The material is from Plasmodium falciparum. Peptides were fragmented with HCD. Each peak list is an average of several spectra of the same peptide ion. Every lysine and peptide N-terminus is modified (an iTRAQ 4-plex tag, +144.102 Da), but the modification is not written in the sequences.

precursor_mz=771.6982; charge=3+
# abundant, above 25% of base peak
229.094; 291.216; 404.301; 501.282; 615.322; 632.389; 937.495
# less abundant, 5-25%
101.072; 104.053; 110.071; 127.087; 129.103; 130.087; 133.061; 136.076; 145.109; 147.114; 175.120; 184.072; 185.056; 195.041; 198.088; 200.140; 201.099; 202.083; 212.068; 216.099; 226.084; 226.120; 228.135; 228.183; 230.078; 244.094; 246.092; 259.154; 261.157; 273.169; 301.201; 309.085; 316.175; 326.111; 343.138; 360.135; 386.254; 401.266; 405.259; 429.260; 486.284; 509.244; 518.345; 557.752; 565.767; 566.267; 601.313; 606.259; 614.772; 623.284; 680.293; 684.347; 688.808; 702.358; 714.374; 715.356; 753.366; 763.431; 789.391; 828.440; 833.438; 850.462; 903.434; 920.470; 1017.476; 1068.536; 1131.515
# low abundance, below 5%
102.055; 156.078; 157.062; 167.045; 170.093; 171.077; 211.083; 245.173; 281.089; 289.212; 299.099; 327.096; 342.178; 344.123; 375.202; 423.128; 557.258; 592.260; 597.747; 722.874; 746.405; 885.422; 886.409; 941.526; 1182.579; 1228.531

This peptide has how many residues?
Residues: 18.

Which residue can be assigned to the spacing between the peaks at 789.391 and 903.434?
That is a gap of 114.043, so it matches asparagine (N) (residue mass 114.043).

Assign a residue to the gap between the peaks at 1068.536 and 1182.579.
Gap: 114.043 | Match: asparagine (N) | Residue mass: 114.043

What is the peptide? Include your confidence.
QIDNSSNNNNMSSMNNIK, very high, 99%

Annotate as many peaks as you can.
101.072 [imm Q]; 104.053 [imm M]; 145.109 [tag ion]; 184.072 [int. NS-H2O]; 200.140 [int. NI-CO]; 201.099 [int. NN-CO]; 202.083 [int. NS]; 228.135 [int. NI]; 229.094 [int. NN]; 230.078 [int. DN]; 245.173 [a1]; 246.092 [int. NM]; 273.169 [b1]; 291.216 [y1]; 342.178 [int. NNI]; 343.138 [int. NNN]; 360.135 [int. NNM]; 386.254 [b2]; 404.301 [y2]; 501.282 [b3]; 518.345 [y3]; 615.322 [b4]; 632.389 [y4]; 684.347 [b5-H2O]; 702.358 [b5]; 746.405 [y5-NH3]; 763.431 [y5]; 789.391 [b6]; 833.438 [y6-NH3]; 850.462 [y6]; 885.422 [b7-H2O]; 886.409 [b7-NH3]; 903.434 [b7]; 920.470 [y7-NH3]; 937.495 [y7]; 1017.476 [b8]; 1068.536 [y8]; 1131.515 [b9]; 1182.579 [y9]; 1228.531 [b10-NH3]

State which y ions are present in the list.
y1, y2, y3, y4, y5, y6, y7, y8 and y9.

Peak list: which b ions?
b1, b2, b3, b4, b5, b6, b7, b8 and b9.

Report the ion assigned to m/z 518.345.
m/z 518.345 = y3; the last 3 residues (NIK), charge 1+.